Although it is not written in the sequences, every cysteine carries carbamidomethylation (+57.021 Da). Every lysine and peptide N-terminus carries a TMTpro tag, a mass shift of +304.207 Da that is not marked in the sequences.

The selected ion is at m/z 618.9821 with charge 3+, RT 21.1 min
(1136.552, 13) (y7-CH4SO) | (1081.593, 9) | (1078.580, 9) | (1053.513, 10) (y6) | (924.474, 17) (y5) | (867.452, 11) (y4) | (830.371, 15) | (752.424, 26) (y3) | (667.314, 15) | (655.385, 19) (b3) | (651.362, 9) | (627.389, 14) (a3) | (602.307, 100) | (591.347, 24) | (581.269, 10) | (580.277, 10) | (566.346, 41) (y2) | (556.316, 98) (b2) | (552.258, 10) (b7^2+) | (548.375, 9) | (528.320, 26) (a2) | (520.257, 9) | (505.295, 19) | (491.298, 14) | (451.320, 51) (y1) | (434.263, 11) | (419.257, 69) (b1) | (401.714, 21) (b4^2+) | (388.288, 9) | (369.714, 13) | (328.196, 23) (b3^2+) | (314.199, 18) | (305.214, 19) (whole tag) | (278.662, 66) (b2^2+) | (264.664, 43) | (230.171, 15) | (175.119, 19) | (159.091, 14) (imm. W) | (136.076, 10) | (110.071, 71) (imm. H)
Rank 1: NHVM[+15.9949]EGDWDK
Chance of being right: 99%
Modifications: oxidation on M4
Chemical formula: C68[13C]14H125N17[15N]4O25S
Calculated monoisotopic mass: 1853.9227 Da
Precursor mass error: +0.9 ppm
Intensity explained: 61%
Backbone bonds with an ion: 9 of 9
Protein match: WD repeat-containing protein 26 (WDR26, Q9H7D7)
Organism: Homo sapiens
Precursor neutral mass: 1853.924 Da
Residues the ladder does not order: none

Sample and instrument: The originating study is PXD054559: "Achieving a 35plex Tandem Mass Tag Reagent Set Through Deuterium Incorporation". Sample organism: Homo sapiens. Experimental condition: material: cells. For digestion, trypsin was used. Precursor fragmentation: HCD.